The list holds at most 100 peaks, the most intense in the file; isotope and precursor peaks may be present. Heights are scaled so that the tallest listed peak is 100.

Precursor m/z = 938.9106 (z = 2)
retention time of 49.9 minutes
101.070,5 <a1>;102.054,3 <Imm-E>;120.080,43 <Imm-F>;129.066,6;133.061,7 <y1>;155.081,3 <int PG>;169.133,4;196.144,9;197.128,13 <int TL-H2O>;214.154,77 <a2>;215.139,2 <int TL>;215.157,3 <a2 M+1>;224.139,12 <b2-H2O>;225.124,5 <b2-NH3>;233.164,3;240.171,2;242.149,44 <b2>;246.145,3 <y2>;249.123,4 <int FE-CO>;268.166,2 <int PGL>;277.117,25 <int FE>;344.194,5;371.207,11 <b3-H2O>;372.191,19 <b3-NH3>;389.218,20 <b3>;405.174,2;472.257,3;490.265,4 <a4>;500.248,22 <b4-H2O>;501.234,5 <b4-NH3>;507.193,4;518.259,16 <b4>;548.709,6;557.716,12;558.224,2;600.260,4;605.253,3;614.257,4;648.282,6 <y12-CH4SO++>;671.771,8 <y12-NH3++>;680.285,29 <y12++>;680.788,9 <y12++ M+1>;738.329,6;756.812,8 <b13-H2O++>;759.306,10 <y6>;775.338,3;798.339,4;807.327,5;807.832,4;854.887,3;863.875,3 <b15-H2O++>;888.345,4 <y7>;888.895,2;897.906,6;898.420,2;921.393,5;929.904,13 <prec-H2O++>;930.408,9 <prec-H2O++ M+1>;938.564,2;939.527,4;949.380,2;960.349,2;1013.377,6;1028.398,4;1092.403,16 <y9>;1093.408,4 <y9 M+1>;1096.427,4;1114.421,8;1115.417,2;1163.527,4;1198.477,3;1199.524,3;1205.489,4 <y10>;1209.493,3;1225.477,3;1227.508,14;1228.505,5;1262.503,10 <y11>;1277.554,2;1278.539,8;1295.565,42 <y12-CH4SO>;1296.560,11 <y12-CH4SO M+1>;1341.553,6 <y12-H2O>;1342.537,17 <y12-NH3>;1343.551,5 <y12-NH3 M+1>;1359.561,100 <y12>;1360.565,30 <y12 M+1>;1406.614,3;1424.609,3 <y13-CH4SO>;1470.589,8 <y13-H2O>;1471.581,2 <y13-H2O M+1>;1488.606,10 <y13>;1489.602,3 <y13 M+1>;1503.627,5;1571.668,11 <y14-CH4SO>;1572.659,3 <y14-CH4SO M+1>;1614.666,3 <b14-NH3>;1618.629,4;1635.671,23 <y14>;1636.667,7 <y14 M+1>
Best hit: QIFEPGLGM[+15.9949]EHC[+57.0215]DTLN
Estimated probability: 0.99
Elemental formula: C79H121N21O28S2
Error: -3.5 ppm
Intensity explained: 79%
Bonds covered: 10 of 15
Measured neutral mass: 1875.807 Da
Stretches of unproven order: Q1-I2, G8-M9, H11-T14

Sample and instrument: Sample species: Homo sapiens. Fragmentation was done with HCD.